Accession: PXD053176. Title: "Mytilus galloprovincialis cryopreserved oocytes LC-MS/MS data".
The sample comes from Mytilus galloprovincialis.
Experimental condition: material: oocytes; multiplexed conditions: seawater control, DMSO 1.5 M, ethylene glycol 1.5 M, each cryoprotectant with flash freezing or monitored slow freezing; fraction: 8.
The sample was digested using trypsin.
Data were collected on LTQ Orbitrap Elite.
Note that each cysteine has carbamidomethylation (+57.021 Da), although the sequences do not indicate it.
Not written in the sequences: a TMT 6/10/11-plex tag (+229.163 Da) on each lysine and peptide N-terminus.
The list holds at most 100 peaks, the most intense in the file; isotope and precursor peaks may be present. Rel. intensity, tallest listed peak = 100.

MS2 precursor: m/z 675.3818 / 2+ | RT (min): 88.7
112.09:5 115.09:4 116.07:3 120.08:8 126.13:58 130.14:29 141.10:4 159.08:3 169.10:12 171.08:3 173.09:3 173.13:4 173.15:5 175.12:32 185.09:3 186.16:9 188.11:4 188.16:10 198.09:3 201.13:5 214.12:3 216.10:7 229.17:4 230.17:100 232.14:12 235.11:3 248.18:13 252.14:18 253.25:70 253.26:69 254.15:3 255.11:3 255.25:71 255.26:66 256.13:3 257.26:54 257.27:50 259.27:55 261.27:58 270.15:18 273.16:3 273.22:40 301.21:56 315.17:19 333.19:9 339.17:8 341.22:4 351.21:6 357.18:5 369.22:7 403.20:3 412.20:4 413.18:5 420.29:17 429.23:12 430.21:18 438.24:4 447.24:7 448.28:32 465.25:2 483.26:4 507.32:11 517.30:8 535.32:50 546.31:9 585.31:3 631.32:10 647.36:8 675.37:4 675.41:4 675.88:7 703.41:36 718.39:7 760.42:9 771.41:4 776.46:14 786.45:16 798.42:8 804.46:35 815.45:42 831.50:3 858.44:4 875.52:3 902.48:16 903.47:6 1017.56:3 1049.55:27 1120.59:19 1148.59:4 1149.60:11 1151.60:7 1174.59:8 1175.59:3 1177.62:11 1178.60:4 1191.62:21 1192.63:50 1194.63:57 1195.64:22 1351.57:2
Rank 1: AFSPATVNTGR
Assignment confidence: 0.90
Modifications: only the fixed ones
Molecular formula: C56[13C]4H97N16[15N]O18
Matched intensity: 47%
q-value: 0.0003
Source protein: Protein transport protein SEC61 subunit alpha (MGAL_10B021873, A0A8B6CQ13)
Protein positions: 230-240
Precursor neutral mass: 1348.749 Da
Stretches of unproven order: none
What each peak is:
m/z 175.12: y(1)
m/z 232.14: y(2)
m/z 333.19: y(3)
m/z 447.24: y(4)
m/z 546.31: y(5)
m/z 647.36: y(6)
m/z 718.39: y(7)
m/z 815.45: y(8)
m/z 902.48: y(9)
m/z 1049.55: y(10)
m/z 301.21: b(1)
m/z 448.28: b(2)
m/z 535.32: b(3)
m/z 703.41: b(5)
m/z 804.46: b(6)
m/z 1017.56: b(8)
m/z 429.23: y(4)-H2O
m/z 430.21: y(4)-NH3
m/z 798.42: y(8)-NH3
m/z 517.30: b(3)-H2O
m/z 786.45: b(6)-H2O
m/z 273.22: a(1)
m/z 420.29: a(2)
m/z 507.32: a(3)
m/z 675.41: a(5)
m/z 776.46: a(6)
m/z 252.14: PAT-H2O internal
m/z 256.13: SPA internal
m/z 270.15: PAT internal
m/z 315.17: TVN internal
m/z 357.18: SPAT internal
m/z 369.22: PATV internal
m/z 403.20: FSPA internal
m/z 483.26: PATVN internal
m/z 112.09: imm(R-NH3)
m/z 120.08: imm(F)
m/z 230.17: intact tag
m/z 126.13: tag reporter
m/z 130.14: tag reporter